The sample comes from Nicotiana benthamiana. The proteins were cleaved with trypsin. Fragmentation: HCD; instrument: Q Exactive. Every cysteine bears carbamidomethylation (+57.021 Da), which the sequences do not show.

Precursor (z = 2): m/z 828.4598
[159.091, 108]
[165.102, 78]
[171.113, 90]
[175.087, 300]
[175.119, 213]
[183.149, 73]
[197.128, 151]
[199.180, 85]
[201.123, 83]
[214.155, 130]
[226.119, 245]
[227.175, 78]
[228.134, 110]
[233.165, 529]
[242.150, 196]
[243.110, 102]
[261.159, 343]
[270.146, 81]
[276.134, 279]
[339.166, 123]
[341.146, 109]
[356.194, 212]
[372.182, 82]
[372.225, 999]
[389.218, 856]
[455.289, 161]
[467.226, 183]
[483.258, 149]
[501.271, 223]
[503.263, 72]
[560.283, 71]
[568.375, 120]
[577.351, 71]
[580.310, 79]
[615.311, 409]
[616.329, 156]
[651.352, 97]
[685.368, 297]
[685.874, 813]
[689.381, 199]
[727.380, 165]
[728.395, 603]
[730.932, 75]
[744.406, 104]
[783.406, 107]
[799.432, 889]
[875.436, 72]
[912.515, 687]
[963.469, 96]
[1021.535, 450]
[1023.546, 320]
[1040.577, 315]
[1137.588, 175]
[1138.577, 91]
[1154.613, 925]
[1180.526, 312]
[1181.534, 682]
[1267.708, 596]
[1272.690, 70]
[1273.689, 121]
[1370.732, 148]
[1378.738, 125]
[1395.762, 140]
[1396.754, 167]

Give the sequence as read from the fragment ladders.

A neutral mass of 1654.905 Da follows from the precursor at m/z 828.4598 with charge 2+.

Series: y; read from: C-terminus; start: water plus a proton (19.018):
y ion 372.225: +353.207 = an unresolved gap
y ion 501.271: +129.046 = E
y ion 615.311: +114.040 = N
y ion 728.395: +113.084 = L/I
y ion 799.432: +71.037 = A
y ion 912.515: +113.083 = L/I
y ion 1040.577: +128.062 = Q
y ion 1154.613: +114.036 = N
y ion 1267.708: +113.095 = L/I
y ion 1395.762: +128.054 = Q
Spacing between the final y ion and MH+: 260.15 = a gap, perhaps F + L/I

b series, read from the N-terminus, starting from a proton (1.007):
b2 261.159: +260.152 = a gap, perhaps F + L/I
b3 389.218: +128.059 = Q
b ion 744.406: +355.188 = an unresolved gap

Sequence with mass gaps: [gap 260.152]QLNQLALNE[gap 353.207]. Mass does not tell L from I, so L stands for either.

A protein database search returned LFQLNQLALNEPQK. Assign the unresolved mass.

LF weighs 260.152, for the gap of 260.152.
PQK weighs 353.206, for the gap of 353.207.
The peptide's calculated mass is 1654.904 Da.

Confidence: 99%
Interpreted peaks: internal QL-28 at 214.155, internal PQ at 226.119, internal LN at 228.134, a2 at 233.165, internal QL at 242.150, internal NQ at 243.110, b2 at 261.159, internal FQ at 276.134, internal NEP at 341.146, internal QLN at 356.194, y3 at 372.225, b3 at 389.218, y4-18 at 483.258, y4 at 501.271, internal FQLN at 503.263, y5 at 615.311, y12-18(2+) at 689.381, b6-17 at 727.380, y6 at 728.395, b6 at 744.406, y7 at 799.432, y8 at 912.515, y9-17 at 1023.546, y9 at 1040.577, y10-17 at 1137.588, y10 at 1154.613, y11 at 1267.708, y12-17 at 1378.738, y12 at 1395.762, y12+i at 1396.754